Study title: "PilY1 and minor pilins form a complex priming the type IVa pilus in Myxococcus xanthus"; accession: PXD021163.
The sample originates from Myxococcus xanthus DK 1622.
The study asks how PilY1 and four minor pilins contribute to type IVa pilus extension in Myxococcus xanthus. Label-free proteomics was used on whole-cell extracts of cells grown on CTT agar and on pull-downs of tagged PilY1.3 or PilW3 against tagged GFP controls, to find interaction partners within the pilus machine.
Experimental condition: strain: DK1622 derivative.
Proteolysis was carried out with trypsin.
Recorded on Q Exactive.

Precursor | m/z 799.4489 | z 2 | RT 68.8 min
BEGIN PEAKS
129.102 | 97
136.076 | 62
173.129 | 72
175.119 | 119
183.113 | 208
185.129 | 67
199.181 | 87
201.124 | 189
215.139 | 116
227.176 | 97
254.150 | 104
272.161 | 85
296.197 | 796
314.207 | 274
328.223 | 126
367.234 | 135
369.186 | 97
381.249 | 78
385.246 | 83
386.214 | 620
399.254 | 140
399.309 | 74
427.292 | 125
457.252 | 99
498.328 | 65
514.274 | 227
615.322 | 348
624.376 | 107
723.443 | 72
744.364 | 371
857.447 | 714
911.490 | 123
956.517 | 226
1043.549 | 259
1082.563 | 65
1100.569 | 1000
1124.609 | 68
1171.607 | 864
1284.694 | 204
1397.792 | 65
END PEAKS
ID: VTLLAGSVLETGAPGGR (very strong)
Mods: none
Elemental formula: C69H120N20O23
Calculated monoisotopic mass: 1596.8835 Da
Share of listed intensity explained: 87%
Bonds covered: 13 of 16
Species: Myxococcus xanthus
Measured neutral mass: 1596.883 Da
Stretches of unproven order: V1-T2, P14-G16
Assigned peaks: 173.13 a2, 175.12 y1, 183.11 b2-18, 185.13 int LA, 199.18 int LL-28, 201.12 b2, 215.14 int TL, 227.18 int LL, 296.20 b3-18, 314.21 b3, 328.22 int TLL, 369.19 y4-17, 386.21 y4, 427.29 b4, 457.25 y5, 498.33 b5, 514.27 y6, 615.32 y7, 624.38 b7-18, 723.44 b8-18, 744.36 y8, 857.45 y9, 956.52 y10, 1043.55 y11, 1082.56 y12-18, 1100.57 y12, 1171.61 y13, 1284.69 y14